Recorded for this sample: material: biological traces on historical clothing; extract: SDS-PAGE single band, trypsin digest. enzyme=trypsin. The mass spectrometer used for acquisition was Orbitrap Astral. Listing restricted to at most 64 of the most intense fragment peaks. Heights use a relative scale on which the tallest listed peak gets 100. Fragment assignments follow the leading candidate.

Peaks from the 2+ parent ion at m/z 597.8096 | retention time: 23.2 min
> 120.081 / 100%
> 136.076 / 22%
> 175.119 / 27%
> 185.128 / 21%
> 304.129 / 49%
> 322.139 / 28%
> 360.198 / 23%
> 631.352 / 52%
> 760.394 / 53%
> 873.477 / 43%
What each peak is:
y1: 175.12
y3: 360.20
y6: 631.35
y7: 760.39
y8: 873.48
b3: 322.14
b3-H2O: 304.13
immonium F: 120.08
Potential peptides:
* SSFLEGTIGQR (0.50)
* SSFLEGTLGQR (0.50)
The I/L forms fit the peaks equally well.
Observed mass: 1193.605 Da